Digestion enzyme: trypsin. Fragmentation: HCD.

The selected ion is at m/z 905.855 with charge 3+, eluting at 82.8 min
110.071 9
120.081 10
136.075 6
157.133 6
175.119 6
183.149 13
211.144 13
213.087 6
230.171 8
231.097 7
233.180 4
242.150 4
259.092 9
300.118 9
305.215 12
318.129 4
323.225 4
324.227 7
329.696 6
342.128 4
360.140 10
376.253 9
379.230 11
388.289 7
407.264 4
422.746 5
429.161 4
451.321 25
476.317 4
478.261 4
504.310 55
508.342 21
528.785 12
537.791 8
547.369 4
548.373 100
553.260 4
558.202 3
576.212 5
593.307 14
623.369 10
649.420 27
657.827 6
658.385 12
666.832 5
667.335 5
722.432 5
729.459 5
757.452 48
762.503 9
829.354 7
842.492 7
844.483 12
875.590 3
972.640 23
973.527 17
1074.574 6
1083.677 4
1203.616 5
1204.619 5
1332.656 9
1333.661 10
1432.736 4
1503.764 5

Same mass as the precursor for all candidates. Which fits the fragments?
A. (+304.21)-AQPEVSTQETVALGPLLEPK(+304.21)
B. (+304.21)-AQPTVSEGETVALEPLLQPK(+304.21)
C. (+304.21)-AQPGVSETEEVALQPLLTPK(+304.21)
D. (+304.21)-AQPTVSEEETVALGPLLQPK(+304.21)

Answer: C

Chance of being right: 0.99
Annotated peaks:
183.149 PL-CO internal
211.144 PL internal
213.087 ET-H2O internal
231.097 ET internal
242.150 LQ internal
259.092 EE internal
300.118 SET-H2O internal
305.215 whole tag
318.129 SET internal
324.227 PLL internal
342.128 ETE-H2O internal
360.140 ETE internal
376.253 b1
451.321 y1
476.317 a2
504.310 b2
548.373 y2
649.420 y3
658.385 b4
729.459 a5
757.452 b5
762.503 y4
844.483 b6
875.590 y5
972.640 y6
973.527 b7
1074.574 b8
1083.677 y7-NH3
1203.616 b9
1204.619 b9 M+1
1332.656 b10
1333.661 b10 M+1